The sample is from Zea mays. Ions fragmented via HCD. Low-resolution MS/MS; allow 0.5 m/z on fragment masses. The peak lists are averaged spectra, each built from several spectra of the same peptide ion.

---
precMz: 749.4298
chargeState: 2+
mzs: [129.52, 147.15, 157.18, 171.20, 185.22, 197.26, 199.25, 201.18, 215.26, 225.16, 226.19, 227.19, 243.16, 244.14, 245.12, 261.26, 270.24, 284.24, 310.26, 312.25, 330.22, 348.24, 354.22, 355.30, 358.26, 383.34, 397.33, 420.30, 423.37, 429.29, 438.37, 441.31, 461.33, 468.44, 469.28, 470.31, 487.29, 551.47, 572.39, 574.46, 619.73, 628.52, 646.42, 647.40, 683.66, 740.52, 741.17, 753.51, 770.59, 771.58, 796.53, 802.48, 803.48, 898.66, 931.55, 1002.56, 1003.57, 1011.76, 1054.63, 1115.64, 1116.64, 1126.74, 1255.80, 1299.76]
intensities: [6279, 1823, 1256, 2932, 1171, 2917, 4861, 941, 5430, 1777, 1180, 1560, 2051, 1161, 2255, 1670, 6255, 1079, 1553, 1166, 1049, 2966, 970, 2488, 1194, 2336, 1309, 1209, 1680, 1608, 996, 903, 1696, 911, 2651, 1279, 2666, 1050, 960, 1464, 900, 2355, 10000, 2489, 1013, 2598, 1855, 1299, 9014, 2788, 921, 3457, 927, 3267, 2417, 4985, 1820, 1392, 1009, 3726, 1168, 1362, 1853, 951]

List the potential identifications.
{"EIEDLKPVLLSNK": 0.99}

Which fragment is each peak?
y7 770.59
a2 215.26
y8 898.66
y3 348.24
y7 13C 771.58
b4 487.29
b4-H2O 469.28
p-H2O(2+) 740.52
y11(2+) 628.52
b2 243.16
y11 1255.80
y1 147.15
b2-H2O 225.16
y4 461.33
y2 261.26
y5 574.46
y9 1011.76
y10 1126.74
y7-NH3 753.51
y3-H2O 330.22
b3-H2O 354.22
a5 572.39

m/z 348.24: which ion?
It is y3 at m/z 348.24: the last 3 residues (SNK), charge 1+.